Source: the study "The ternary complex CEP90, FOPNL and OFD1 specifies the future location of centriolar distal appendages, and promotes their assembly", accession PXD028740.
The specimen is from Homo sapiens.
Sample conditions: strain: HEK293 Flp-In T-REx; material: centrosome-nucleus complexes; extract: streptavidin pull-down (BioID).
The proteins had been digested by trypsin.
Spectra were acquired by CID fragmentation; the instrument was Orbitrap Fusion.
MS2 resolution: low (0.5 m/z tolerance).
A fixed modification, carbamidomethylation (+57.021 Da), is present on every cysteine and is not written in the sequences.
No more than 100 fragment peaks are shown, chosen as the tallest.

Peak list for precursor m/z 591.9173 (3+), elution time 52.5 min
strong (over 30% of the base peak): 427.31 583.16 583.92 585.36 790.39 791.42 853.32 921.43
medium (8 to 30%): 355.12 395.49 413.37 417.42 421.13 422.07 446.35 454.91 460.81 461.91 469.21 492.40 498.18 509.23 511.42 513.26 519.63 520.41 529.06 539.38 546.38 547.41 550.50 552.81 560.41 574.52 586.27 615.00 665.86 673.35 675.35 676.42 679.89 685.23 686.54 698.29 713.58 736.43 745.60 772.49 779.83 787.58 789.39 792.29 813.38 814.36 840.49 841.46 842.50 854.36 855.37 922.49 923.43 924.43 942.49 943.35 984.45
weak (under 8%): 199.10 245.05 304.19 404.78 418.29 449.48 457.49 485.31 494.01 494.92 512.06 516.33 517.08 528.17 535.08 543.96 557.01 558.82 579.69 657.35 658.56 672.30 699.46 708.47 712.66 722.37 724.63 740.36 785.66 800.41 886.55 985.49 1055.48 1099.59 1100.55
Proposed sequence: GDLM(ox)HDPAMDEELER, very high
Elemental formula: C71H112N20O29S2 | Precursor error: -2.5 ppm | Intensity explained: 31% | Bonds covered: 8 of 14 | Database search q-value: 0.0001 | Order not shown by the fragments: G1-D6, P7-A8
Marked peaks: 304.19: y2 +ER, 417.42: y3 +L, 546.38: y4 +E, 675.35: y5 +E, 790.39: y6 +D, 921.43: y7 +M, 685.23: b6, 853.32: b8 +PA, 427.31: b8++, 984.45: b9 +M, 1099.59: b10 +D, 550.50: b10++, 615.00: b11++ +E, 800.41: b14++ +ELE, 676.42: y5 13C, 791.42: y6 13C, 854.36: b8 13C, 922.49: y7 13C, 985.49: b9 13C